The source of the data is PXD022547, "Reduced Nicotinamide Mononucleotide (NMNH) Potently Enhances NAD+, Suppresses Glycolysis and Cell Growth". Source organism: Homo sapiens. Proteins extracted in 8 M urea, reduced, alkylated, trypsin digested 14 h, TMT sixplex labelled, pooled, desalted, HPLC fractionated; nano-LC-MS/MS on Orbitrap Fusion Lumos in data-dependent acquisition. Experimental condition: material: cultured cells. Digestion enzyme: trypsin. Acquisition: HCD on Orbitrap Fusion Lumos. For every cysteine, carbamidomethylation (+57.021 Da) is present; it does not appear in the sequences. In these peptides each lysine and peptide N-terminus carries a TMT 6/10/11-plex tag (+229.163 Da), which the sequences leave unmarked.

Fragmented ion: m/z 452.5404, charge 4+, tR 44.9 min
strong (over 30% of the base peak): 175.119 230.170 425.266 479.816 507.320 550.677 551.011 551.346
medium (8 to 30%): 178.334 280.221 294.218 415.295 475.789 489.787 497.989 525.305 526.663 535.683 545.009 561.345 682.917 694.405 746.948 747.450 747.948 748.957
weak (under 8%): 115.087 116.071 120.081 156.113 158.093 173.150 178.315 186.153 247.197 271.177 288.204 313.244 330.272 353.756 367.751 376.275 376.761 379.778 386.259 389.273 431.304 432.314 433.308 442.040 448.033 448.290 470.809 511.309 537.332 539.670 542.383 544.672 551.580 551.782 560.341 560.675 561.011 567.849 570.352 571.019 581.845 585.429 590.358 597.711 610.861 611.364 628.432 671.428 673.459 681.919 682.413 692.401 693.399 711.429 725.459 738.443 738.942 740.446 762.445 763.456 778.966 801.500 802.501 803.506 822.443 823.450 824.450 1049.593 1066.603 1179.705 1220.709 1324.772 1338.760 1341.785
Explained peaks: [(175.119, "y1"), (288.204, "y2"), (379.778, "y4^2"), (415.295, "y5^2"), (479.816, "y6^2"), (537.332, "y7^2"), (1220.709, "y8"), (610.861, "y8^2"), (294.218, "b1^2"), (367.751, "b2^2"), (425.266, "b3^2"), (489.787, "b4^2"), (1049.593, "b5"), (525.305, "b5^2"), (581.845, "b6^2"), (507.320, "b7^3"), (545.009, "b8^3"), (158.093, "y1-NH3"), (271.177, "y2-NH3"), (628.432, "y3-NH3"), (470.809, "y6-H2O^2"), (448.033, "precursor-H2O^4"), (448.290, "precursor-NH3^4"), (542.383, "ALK internal"), (671.428, "EALK internal"), (120.081, "imm F"), (230.170, "cleaved tag"), (611.364, "y8^2 M+1")]
Candidate: KFDEALKLR (near certain, 99%)
Mods: only the fixed ones | Calculated monoisotopic mass: 1806.1336 Da | Matched intensity: 40% | Bond coverage: 8 of 8 | Source protein: ATP-dependent 6-phosphofructokinase, muscle type (PFKM, P08237) | Protein's organism: Homo sapiens | Neutral mass: 1806.132 Da | Residues whose order the peaks leave open: none